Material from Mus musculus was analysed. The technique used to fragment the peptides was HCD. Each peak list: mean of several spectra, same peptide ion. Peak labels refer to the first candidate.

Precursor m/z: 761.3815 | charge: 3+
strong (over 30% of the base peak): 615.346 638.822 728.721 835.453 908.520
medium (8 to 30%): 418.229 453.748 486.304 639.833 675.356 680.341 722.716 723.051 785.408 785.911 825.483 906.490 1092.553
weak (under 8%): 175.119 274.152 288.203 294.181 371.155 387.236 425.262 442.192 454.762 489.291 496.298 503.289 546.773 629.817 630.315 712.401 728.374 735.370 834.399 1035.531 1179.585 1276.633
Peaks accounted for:
mz,ion
175.119,y1
274.152,b1
288.203,y2
371.155,int(PSGE)
387.236,b2
418.229,y7 2+
425.262,y3
442.192,int(PSGEA)
453.748,y8 2+
486.304,b3
496.298,y4
615.346,b4
629.817,y12-H2O 2+
630.315,y12-NH3 2+
638.822,y12 2+
680.341,y13-H3PO4 2+
712.401,b5
728.721,parent-H3PO4 3+
785.408,y15-H3PO4 2+
785.911,y15-H3PO4 2+ 13C
825.483,b6
834.399,y15 2+
835.453,y7
906.490,y8
908.520,b7-H3PO4
1035.531,y9
1092.553,y10
1179.585,y11
1276.633,y12
Peptide candidates: {"(+144.10)-ELVEPLT(+79.97)PSGEAPNQAHLR": "very strong"}
PTMs: an iTRAQ 4-plex tag on the N-terminus and phosphorylation on T7
Elemental formula: C93[13C]3H157N27[15N]O34P
Theoretical neutral mass: 2281.1226 Da
Explained intensity: 85%
Protein match: Epidermal growth factor receptor (Egfr, Q01279)
Residues: 689-707